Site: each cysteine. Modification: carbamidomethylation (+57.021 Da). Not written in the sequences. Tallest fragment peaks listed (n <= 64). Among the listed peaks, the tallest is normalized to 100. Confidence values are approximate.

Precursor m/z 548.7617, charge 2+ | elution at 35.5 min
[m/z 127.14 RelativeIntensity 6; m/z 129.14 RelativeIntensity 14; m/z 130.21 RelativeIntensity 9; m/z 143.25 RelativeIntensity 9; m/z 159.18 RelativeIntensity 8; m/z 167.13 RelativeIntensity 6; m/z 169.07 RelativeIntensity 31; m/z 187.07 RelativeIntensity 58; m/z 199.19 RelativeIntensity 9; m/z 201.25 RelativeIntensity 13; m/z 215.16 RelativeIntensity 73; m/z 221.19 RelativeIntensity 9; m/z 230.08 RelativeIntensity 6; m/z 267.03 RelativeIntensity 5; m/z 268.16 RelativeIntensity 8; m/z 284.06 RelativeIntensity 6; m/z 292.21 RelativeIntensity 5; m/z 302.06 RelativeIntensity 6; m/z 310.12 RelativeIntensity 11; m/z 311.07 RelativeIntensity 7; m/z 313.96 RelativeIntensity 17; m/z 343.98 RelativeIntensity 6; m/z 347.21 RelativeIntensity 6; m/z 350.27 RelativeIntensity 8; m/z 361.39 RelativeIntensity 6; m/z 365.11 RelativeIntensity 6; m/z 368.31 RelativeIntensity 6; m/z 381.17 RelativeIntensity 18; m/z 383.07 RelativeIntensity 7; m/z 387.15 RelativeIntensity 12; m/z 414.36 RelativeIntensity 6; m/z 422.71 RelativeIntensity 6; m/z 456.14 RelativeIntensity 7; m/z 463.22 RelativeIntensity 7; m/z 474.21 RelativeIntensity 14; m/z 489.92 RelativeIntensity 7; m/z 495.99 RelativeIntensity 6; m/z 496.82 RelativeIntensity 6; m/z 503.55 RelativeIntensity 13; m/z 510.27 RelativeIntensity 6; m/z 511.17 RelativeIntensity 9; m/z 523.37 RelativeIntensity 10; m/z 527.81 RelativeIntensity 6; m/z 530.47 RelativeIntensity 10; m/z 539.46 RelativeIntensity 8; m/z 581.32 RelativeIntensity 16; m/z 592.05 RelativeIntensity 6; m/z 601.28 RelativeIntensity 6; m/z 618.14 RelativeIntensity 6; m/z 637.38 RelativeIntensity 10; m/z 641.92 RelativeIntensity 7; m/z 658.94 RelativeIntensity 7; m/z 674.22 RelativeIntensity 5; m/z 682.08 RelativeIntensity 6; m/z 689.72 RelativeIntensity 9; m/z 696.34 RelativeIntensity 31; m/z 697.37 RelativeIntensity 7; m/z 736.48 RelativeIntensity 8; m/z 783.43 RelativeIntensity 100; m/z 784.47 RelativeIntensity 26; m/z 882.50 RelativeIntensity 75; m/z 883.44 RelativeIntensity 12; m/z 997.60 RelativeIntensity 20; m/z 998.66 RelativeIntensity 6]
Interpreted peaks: 310.12 = y_2 +YK; 381.17 = y_3 +A; 510.27 = y_4 +E; 581.32 = y_5 +A; 696.34 = y_6 +D; 783.43 = y_7 +S; 882.50 = y_8 +V; 997.60 = y_9 +D; 215.16 = b_2 +VD; 313.96 = b_3 +V; 129.14 = y_1-H2O; 292.21 = y_2-H2O; 187.07 = a_2; 697.37 = y_6 isotope; 784.47 = y_7 isotope; 883.44 = y_8 isotope; 998.66 = y_9 isotope
Top candidate: VDVSDAEAYK
Certainty: 99%
Molecular formula: C47H73N11O19 | Error: +0.4 ppm | Bond coverage: 8 of 9 | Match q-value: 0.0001 | Neutral mass: 1095.509 Da

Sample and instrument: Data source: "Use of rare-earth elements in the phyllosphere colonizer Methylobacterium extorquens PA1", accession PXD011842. The biological material was derived from Methylorubrum extorquens PA1. Recorded for this sample: strain: PA1; material: bacterial cells; setting: in planta (Arabidopsis thaliana phyllosphere). The peptides result from digestion with trypsin. Fragmentation was carried out by HCD, with Orbitrap Fusion as the instrument. Expect fragment mass errors of up to 0.5 m/z.